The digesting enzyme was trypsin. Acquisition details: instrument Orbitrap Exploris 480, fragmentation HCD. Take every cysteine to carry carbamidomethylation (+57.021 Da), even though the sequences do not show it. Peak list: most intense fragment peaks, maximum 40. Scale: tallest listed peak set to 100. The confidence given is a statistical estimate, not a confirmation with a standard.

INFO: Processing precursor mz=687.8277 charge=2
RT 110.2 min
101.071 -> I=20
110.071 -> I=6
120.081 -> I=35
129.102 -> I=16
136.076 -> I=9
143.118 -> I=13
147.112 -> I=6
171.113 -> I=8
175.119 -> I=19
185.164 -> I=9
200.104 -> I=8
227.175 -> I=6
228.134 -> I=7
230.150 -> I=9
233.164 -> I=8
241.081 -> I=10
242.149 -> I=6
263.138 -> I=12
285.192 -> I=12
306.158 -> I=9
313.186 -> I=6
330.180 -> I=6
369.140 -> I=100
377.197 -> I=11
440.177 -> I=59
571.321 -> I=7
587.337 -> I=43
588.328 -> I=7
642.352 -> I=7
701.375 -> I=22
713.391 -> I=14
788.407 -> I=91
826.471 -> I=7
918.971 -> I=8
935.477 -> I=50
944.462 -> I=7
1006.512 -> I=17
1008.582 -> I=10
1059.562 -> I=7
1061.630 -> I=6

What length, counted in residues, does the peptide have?
Length: 12 residues.

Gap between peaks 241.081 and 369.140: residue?
With a residue mass of 128.059, glutamine (Q) matches the gap of 128.059.

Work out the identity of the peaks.
- y1, 175.119
- y2, 306.158
- y3, 377.197
- y5, 587.337
- y6, 701.375
- y7, 788.407
- y8, 935.477
- y9, 1006.512
- b2, 241.081
- b3, 369.140
- b4, 440.177
- int QA, 200.104
- Imm-Q, 101.071
- Imm-F, 120.081

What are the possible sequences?
  (pyro)-QEQAFSNPLAMR [99%]